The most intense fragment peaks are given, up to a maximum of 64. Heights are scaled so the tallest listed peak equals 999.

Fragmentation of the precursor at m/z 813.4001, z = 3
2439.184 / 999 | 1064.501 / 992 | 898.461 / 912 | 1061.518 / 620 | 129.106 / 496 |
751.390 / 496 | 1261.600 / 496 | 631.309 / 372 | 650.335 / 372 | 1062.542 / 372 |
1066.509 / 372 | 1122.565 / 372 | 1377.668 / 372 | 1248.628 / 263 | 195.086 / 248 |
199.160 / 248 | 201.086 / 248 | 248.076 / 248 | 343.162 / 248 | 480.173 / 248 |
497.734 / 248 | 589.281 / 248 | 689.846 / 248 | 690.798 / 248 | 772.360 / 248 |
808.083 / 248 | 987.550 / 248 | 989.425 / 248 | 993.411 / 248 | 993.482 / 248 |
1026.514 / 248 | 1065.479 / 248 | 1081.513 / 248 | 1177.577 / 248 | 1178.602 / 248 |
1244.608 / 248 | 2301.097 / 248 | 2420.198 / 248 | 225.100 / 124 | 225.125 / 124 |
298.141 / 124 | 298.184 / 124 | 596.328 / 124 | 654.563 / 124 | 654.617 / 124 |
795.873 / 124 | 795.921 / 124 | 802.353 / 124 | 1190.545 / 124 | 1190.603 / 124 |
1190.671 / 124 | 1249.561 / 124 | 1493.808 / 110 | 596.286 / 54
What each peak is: 751.390: y6 | 898.461: y7 | 1061.518: y8 | 1261.600: y10 | 631.309: y10 2+ | 1122.565: y20 2+ | 2301.097: y21 | 195.086: b2 | 650.335: b7 | 993.482: b10 | 1064.501: b11 | 1177.577: b12 | 1248.628: b13 | 1377.668: b14 | 772.360: y13-NH3 2+ | 201.086: internal-AE | 343.162: internal-LGGD
Best hit: HGLGGDLLDDALAEYFAKEFEK
Conf.: 0.90
Mods: none; Monoisotopic mass: 2437.1802 Da; Error: -0.7 ppm; Intensity explained: 46%; Bond coverage: 10 of 21; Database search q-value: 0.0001; Measured neutral mass: 2437.178 Da; Stretches of unproven order: L3-L7, L8-D10, A17-K22

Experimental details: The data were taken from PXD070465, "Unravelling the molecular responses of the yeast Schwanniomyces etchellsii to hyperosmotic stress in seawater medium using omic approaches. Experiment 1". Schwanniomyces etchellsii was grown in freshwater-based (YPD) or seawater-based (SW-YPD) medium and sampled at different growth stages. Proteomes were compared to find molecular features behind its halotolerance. Sample conditions: organism: Schwanniomyces etchellsii; strain: CECT 11406; material: yeast cells. Proteolytic enzyme: trypsin. Measured on TripleTOF 6600+.